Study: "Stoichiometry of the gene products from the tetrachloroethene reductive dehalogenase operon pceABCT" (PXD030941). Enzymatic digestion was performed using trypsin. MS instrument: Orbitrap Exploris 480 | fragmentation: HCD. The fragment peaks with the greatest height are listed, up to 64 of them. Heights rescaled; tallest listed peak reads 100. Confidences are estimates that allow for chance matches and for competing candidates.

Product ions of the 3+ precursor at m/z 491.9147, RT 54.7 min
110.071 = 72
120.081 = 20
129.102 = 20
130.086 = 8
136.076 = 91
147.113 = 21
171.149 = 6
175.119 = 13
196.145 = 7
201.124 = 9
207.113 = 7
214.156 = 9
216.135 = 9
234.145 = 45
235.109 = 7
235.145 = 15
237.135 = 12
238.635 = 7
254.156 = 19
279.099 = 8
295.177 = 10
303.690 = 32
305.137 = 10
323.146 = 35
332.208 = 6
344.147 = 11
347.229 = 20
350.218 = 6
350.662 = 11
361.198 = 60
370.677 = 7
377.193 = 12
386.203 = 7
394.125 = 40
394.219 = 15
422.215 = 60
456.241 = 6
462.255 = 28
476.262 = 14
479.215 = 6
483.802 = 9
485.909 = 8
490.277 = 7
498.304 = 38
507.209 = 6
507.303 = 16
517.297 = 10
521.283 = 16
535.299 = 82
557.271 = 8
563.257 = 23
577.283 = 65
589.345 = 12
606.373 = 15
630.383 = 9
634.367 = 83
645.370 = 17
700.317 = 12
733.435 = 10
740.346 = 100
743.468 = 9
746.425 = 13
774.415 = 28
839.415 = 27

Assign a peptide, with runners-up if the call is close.
RILDFEHSDWR
Confidence: almost certain, 98%

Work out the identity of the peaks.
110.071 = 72 immonium H
120.081 = 20 immonium F
129.102 = 20 n/a
130.086 = 8 n/a
136.076 = 91 n/a
147.113 = 21 n/a
171.149 = 6 n/a
175.119 = 13 y1
196.145 = 7 n/a
201.124 = 9 n/a
207.113 = 7 n/a
214.156 = 9 n/a
216.135 = 9 n/a
234.145 = 45 n/a
235.109 = 7 n/a
235.145 = 15 n/a
237.135 = 12 n/a
238.635 = 7 n/a
254.156 = 19 n/a
279.099 = 8 n/a
295.177 = 10 n/a
303.690 = 32 n/a
305.137 = 10 n/a
323.146 = 35 n/a
332.208 = 6 n/a
344.147 = 11 n/a
347.229 = 20 n/a
350.218 = 6 n/a
350.662 = 11 y5^2
361.198 = 60 y2
370.677 = 7 n/a
377.193 = 12 n/a
386.203 = 7 n/a
394.125 = 40 n/a
394.219 = 15 n/a
422.215 = 60 n/a
456.241 = 6 b7^2
462.255 = 28 n/a
476.262 = 14 n/a
479.215 = 6 n/a
483.802 = 9 n/a
485.909 = 8 precursor-18^3
490.277 = 7 n/a
498.304 = 38 b4
507.209 = 6 n/a
507.303 = 16 n/a
517.297 = 10 n/a
521.283 = 16 n/a
535.299 = 82 n/a
557.271 = 8 b9^2
563.257 = 23 y4
577.283 = 65 n/a
589.345 = 12 n/a
606.373 = 15 n/a
630.383 = 9 n/a
634.367 = 83 n/a
645.370 = 17 b5
700.317 = 12 y5
733.435 = 10 n/a
740.346 = 100 n/a
743.468 = 9 n/a
746.425 = 13 a6
774.415 = 28 b6
839.415 = 27 n/a